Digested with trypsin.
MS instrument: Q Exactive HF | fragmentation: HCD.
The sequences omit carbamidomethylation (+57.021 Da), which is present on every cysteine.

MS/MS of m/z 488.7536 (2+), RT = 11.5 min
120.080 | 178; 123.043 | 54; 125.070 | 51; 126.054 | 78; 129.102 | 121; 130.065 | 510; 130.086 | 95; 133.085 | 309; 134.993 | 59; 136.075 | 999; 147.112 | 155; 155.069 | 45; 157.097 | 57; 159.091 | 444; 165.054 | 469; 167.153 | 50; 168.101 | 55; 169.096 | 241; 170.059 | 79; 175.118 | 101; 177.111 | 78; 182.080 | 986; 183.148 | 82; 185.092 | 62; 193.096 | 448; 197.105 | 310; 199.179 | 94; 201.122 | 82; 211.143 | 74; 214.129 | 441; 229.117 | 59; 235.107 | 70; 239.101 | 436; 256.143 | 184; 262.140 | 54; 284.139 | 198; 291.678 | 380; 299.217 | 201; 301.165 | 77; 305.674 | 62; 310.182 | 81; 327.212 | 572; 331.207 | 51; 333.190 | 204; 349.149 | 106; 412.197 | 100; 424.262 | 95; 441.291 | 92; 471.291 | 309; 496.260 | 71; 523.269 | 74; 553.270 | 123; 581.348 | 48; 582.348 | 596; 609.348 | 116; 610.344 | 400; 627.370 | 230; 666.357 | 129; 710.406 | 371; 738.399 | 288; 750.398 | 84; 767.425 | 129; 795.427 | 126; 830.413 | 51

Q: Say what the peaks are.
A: 182.080 (y1 +Y), 239.101 (y2 +G), 214.129 (b2 +GR), 327.212 (b3 +L), 424.262 (b4 +P), 610.344 (b5 +W), 305.674 (b5^2+), 738.399 (b6 +Q), 795.427 (b7 +G), 349.149 (y3-H2O), 197.105 (b2-NH3), 310.182 (b3-NH3), 299.217 (a3), 582.348 (a5), 710.406 (a6), 767.425 (a7), 183.148 (int LP-CO), 211.143 (int LP), 256.143 (int PW-CO), 284.139 (int PW), 412.197 (int PWQ), 136.075 (imm(Y)), 159.091 (imm(W))

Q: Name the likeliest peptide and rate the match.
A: GRLPWQGY (confidence 98%)

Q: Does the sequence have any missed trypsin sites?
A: Total missed: 1 (after R2).

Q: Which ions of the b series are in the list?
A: b2, b3, b4, b5, b6 and b7.